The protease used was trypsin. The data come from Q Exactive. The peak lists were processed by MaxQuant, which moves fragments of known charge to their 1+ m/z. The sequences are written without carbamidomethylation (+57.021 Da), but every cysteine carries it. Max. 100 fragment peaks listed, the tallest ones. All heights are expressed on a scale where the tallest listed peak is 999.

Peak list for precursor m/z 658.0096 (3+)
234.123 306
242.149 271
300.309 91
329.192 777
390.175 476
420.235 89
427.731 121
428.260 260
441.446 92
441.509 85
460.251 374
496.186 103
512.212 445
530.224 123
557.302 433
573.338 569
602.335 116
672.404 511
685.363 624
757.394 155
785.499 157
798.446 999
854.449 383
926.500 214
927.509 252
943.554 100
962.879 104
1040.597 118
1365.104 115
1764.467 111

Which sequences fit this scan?
NFQIVDESLQLQEVGPR, confident

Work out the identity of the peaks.
a2 (234.123), int QI (242.149), y3 (329.192), b3 (390.175), y4 (428.260), y5 (557.302), b5 (602.335), y6 (685.363), y7 (798.446), y8 (926.500), y8 isotope (927.509)

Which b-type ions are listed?
b3 and b5.

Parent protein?
Ribosome biogenesis protein BRX1 homolog (K12H4.3, P34524), residues 223 to 239.

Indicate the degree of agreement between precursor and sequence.
Theory gives m/z 658.0093; the error is then +0.4 ppm.

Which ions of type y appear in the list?
y3, y4, y5, y6, y7 and y8.